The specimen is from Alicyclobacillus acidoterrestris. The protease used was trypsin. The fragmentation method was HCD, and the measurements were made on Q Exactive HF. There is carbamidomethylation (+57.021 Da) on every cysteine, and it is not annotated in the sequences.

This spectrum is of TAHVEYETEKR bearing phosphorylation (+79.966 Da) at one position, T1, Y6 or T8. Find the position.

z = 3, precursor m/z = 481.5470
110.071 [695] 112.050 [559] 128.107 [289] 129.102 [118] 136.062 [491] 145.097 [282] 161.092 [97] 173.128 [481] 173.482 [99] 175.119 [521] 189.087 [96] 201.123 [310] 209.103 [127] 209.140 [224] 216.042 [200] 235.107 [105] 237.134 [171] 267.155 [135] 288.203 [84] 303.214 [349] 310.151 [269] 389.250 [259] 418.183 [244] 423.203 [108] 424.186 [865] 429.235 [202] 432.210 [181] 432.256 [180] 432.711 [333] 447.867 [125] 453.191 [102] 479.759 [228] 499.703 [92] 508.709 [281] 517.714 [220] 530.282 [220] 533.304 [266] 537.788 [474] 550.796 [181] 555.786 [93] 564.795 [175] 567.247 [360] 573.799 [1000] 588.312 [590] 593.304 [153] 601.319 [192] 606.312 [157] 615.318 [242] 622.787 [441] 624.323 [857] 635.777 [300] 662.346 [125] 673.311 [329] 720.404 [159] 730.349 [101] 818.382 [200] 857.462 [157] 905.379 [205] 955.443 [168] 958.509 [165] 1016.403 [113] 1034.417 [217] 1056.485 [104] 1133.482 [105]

Placement on Y6 fits y4²⁺ at 267.155, y4 at 533.304 and y5 at 662.346; placement on T8 does not. Y6 fits b3 at 310.151, y8²⁺ at 567.247 and y9²⁺ at 635.777; the alternative, T1, fails to. The site is Y6, and the peptide is written TAHVEY[+79.9663]ETEKR.

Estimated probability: 99%
Ions assigned: 424.186: y9³⁺, 110.071: imm H, 175.119: y1, 567.247: y8²⁺, 303.214: y2, 635.777: y9²⁺, 145.097: a2, 508.709: y7-H2O²⁺, 310.151: b3, 533.304: y4, 517.714: y7²⁺, 1034.417: y7, 905.379: y6, 216.042: imm Y(ph), 432.256: y3, 267.155: y4²⁺, 447.867: y10³⁺, 662.346: y5, 1016.403: y7-H2O, 1133.482: y8, 453.191: y6²⁺